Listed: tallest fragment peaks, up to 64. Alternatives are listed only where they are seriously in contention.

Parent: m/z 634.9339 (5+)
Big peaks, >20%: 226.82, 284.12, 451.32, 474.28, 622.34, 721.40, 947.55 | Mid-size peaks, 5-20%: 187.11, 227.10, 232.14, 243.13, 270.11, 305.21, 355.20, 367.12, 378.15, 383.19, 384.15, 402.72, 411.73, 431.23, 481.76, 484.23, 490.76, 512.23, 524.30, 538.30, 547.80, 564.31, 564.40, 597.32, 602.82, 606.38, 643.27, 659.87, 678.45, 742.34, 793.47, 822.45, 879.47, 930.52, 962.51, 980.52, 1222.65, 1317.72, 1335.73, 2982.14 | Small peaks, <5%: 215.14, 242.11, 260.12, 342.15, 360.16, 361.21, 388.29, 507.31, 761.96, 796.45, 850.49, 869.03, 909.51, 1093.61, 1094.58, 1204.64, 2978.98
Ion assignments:
215.14 → int(TI)
227.10 → int(PE)
242.11 → int(TGT-H2O)
243.13 → int(IE)
260.12 → int(TGT)
270.11 → int(PGD)
284.12 → int(PEG)
305.21 → intact tag
342.15 → int(VEM-H2O)
360.16 → int(VEM)
378.15 → int(MVM[Oxidation])
383.19 → int(PEGV)
384.15 → int(PGDN)
451.32 → y1+
474.28 → y6++
507.31 → b2+
512.23 → int(PEGVE)
547.80 → y7++
564.40 → y2+
597.32 → y8++
622.34 → b3+
643.27 → int(PEGVEM)
678.45 → y3+
721.40 → b4+
793.47 → y4+
822.45 → b5+
850.49 → y5+
879.47 → b6+
930.52 → y6-NH3+
947.55 → y6+
962.51 → b7-H2O+
980.52 → b7+
1093.61 → b8+
1094.58 → y7+
1204.64 → b9-H2O+
1222.65 → b9+
1317.72 → b10-H2O+
1335.73 → b10+
Top candidate: [TMTpro]-TTDVTGTIELPEGVEMVM[Oxidation]PGDNIK[TMTpro]
Confidence in the match: very strong
Mods: a TMTpro tag on the N-terminus, oxidation on M18 and a TMTpro tag on K24
Formula: C124[13C]14H230N28[15N]4O47S2
Theoretical neutral mass: 3169.6384 Da
Error: -1.7 ppm
Matched intensity: 66%
Bonds covered: 17 of 23
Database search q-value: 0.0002

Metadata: The digest was prepared with trypsin. Acquisition instrument: Orbitrap Fusion Lumos.